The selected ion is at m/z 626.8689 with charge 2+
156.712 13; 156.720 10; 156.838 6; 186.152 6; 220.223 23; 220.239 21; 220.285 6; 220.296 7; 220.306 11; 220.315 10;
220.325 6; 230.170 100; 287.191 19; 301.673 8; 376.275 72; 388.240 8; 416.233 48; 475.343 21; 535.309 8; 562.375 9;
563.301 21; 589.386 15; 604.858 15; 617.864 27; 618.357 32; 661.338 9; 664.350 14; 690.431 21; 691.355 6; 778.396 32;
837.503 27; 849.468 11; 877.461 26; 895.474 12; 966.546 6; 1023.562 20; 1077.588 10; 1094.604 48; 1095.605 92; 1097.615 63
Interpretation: [TMT6plex]-GEFTNVK[TMT6plex] [99%]
PTMs: a TMT 6/10/11-plex tag on the N-terminus and a TMT 6/10/11-plex tag on K7; Chemical formula: C51[13C]8H95N11[15N]2O16; Calculated mass: 1251.7229 Da; Precursor error: +0.3 ppm; Explained intensity: 55%; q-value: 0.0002; From protein: Alkyl hydroperoxide reductase C (DQK91_16965, A0A6P1ZCI2); Neutral mass: 1251.723 Da; Stretches of unproven order: none
Labelled peaks:
230.170 → cleaved tag
287.191 → b1
376.275 → y1
388.240 → a2
416.233 → b2
475.343 → y2
535.309 → a3
563.301 → b3
589.386 → y3
617.864 → prec-18^2
618.357 → prec-17^2
664.350 → b4
690.431 → y4
778.396 → b5
837.503 → y5
849.468 → a6
877.461 → b6
966.546 → y6

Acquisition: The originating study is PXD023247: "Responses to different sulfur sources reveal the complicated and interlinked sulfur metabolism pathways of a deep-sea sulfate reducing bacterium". Source organism: Oceanidesulfovibrio marinus. Sample conditions: run type: fraction series; strain: CS1; material: cells. Cleavage enzyme: trypsin. Precursors were fragmented using HCD; instrument: Q Exactive Plus.